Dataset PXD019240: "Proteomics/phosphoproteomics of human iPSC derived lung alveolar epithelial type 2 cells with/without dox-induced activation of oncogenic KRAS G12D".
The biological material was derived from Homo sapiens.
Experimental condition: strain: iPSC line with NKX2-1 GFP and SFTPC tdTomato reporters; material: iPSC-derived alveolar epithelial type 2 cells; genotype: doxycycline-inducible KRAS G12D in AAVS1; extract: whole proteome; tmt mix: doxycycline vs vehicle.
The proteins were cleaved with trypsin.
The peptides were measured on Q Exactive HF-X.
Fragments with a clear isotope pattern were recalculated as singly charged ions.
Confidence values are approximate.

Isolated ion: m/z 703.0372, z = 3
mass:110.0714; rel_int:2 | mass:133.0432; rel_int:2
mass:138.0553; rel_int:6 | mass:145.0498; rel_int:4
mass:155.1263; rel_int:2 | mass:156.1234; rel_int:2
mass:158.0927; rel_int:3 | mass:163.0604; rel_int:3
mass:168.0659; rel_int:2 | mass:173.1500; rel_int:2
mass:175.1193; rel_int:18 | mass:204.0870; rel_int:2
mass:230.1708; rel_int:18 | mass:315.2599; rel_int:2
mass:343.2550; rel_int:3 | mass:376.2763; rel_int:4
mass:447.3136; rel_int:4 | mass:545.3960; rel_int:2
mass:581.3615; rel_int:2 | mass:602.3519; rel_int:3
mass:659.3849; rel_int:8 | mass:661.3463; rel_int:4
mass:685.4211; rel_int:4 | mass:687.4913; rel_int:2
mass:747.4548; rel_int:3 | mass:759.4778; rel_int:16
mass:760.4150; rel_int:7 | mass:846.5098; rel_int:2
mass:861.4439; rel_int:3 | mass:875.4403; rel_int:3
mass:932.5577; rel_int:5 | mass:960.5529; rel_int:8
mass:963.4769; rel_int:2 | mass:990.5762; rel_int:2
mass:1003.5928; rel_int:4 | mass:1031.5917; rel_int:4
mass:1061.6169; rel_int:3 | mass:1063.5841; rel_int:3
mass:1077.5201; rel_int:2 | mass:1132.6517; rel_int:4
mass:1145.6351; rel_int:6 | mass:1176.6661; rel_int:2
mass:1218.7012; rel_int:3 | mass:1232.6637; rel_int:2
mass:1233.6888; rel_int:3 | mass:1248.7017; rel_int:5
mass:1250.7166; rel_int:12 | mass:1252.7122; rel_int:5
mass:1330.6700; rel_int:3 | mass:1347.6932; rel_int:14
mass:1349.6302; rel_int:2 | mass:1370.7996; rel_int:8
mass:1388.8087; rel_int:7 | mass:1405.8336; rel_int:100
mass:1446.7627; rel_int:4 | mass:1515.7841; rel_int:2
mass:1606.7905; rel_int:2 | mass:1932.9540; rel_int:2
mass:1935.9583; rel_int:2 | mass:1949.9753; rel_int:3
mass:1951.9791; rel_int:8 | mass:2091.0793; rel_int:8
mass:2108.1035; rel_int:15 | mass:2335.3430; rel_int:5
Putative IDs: {"(+229.16)-K(+229.16)GDSNANSDVC(+57.02)AAALR": 0.99}
Chemical formula: C80[13C]8H149N25[15N]2O30S
Monoisotopic mass: 2106.0893 Da
Intensity explained: 31%
Protein match: Proline-, glutamic acid- and leucine-rich protein 1 (PELP1, Q8IZL8)
Position in protein: 512-527
Annotated peaks: 133.0432 = immonium C(cam); 158.0927 = y1-17; 175.1193 = y1; 230.1708 = intact tag; 661.3463 = y6; 759.4778 = b3; 760.4150 = y7; 846.5098 = b4; 875.4403 = y8; 932.5577 = a5; 960.5529 = b5; 1003.5928 = a6; 1031.5917 = b6; 1145.6351 = b7; 1232.6637 = b8; 1330.6700 = b9-17; 1347.6932 = b9; 1446.7627 = b10; 1606.7905 = b11